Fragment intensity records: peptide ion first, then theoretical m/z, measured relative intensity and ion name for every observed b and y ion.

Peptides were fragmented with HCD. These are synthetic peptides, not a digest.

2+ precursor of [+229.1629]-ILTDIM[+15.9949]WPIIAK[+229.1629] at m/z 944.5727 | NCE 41
[
343.254,540 b1
376.276,320 y1
447.313,380 y2
456.338,290 b2
557.386,120 b3
560.397,270 y3
672.413,1000 b4
770.534,480 y5
785.497,320 b5
932.532,90 b6
956.613,80 y6
1118.612,20 b7
]

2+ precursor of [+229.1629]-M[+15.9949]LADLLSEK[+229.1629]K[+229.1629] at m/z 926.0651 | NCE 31
[
376.276,350 y1
377.206,260 b1
490.290,200 b2
561.327,170 b3
588.392,810 y6^2
645.905,80 y7^2
676.354,640 b4
733.534,460 y2
737.966,140 y9^2
738.431,230 b9^2
789.438,210 b5
862.576,220 y3
902.522,280 b6
949.608,590 y4
989.554,70 b7
1062.692,370 y5
1118.596,190 b8
1175.776,1000 y6
1290.803,310 y7
1361.840,260 y8
1474.925,240 y9
]

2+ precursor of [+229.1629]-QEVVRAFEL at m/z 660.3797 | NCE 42
[
132.102,110 y1
261.145,30 y2
358.229,370 b1
408.213,20 y3
421.258,410 b5^2
456.777,70 b6^2
487.271,760 b2
530.311,130 b7^2
586.340,1000 b3
594.832,180 b8^2
635.351,80 y5
685.408,370 b4
734.420,90 y6
833.488,220 y7
962.531,170 y8
]

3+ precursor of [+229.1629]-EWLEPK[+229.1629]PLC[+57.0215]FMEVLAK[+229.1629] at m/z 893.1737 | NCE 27
[
359.213,240 b1
376.276,330 y1
447.313,320 y2
545.292,140 b2
560.397,290 y3
621.368,540 b6^2
658.376,120 b3
659.465,120 y4
718.896,90 y10^2
726.437,190 b8^2
787.419,480 b4
788.508,90 y5
806.452,210 b9^2
879.986,320 b10^2
919.548,120 y6
945.507,310 b11^2
946.051,1000 y12^2
1010.028,360 b12^2
1010.572,370 y13^2
1059.562,180 b13^2
1066.617,100 y7
1067.115,150 y14^2
1116.104,190 b14^2
1151.623,160 b15^2
1160.154,130 y15^2
1226.647,100 y8
1436.784,110 y10
]

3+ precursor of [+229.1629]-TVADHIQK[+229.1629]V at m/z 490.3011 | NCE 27
[
302.205,20 y3^2
358.747,80 y4^2
377.208,1000 b5^2
427.276,150 y5^2
433.750,340 b6^2
475.344,290 y2
484.790,20 y6^2
497.780,220 b7^2
501.323,20 b3
603.403,670 y3
616.350,350 b4
716.487,160 y4
753.409,200 b5
866.493,10 b6
]

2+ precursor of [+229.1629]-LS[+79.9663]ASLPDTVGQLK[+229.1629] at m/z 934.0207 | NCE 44
[
343.254,720 b1
376.276,1000 y1
489.360,380 y2
510.253,40 b2
581.290,20 b3
617.418,100 y3
668.322,10 b4
674.440,360 y4
773.508,70 y5
781.406,10 b5
874.556,120 y6
989.583,20 y7
1086.636,160 y8
]

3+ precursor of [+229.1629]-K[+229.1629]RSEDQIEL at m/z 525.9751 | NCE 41
[
132.102,150 y1
372.268,20 b2^2
415.784,10 b3^2
480.306,60 b4^2
537.819,1000 b5^2
601.848,320 b6^2
658.390,20 b7^2
1074.631,10 b5
]

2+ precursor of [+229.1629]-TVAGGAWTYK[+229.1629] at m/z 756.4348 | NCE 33
[
331.218,650 b1
376.276,1000 y1
430.286,560 b2
501.323,420 b3
539.339,440 y2
558.345,240 b4
615.366,250 b5
640.387,290 y3
686.403,360 b6
872.483,190 b7
897.503,200 y5
973.530,180 b8
1011.546,420 y7
1082.583,340 y8
1181.652,220 y9
]

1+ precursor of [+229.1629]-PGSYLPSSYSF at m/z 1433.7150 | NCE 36
[
253.118,20 y2
384.244,120 b2
471.276,730 b3
634.340,1000 b4
687.298,20 y6
747.424,410 b5
844.477,20 b6
931.509,30 b7
1018.541,50 b8
]

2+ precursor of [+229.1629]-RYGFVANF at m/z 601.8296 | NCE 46
[
166.086,450 y1
280.129,100 y2
377.216,560 b4^2
386.271,310 b1
426.750,290 b5^2
462.269,140 b6^2
519.290,100 b7^2
549.335,90 b2
606.356,470 b3
753.424,1000 b4
852.493,430 b5
923.530,80 b6
]

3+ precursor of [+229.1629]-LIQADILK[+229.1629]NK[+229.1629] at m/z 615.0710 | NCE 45
[
343.254,1000 b1
376.276,290 y1
424.292,70 y3^2
456.338,460 b2
480.834,100 y4^2
490.319,410 y2
537.376,180 y5^2
584.397,360 b3
594.889,40 y6^2
630.408,50 y7^2
655.434,100 b4
677.447,20 b8^2
694.437,70 y8^2
750.979,50 y9^2
770.461,890 b5
847.577,120 y3
883.545,220 b6
960.661,110 y4
996.629,120 b7
1073.745,50 y5
1188.772,40 y6
1259.809,50 y7
]

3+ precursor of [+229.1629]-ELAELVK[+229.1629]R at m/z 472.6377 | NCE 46
[
175.119,1000 y1
266.692,20 y2^2
316.226,20 y3^2
359.213,710 b1
372.768,110 y4^2
437.290,10 y5^2
472.297,550 b2
472.808,90 y6^2
529.350,90 y7^2
532.377,30 y2
543.334,610 b3
672.377,790 b4
744.529,30 y4
785.461,200 b5
873.572,50 y5
884.529,70 b6
944.609,90 y6
1057.693,40 y7
]

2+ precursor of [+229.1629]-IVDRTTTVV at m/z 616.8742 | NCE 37
[
118.086,130 y1
217.155,330 y2
318.202,30 y3
343.254,650 b1
357.229,510 b4^2
407.753,120 b5^2
419.250,70 y4
442.323,340 b2
458.277,130 b6^2
508.801,720 b7^2
557.350,1000 b3
558.335,920 b8^2
676.399,750 y6
713.451,30 b4
791.426,180 y7
890.494,470 y8
915.546,30 b6
1016.594,80 b7
]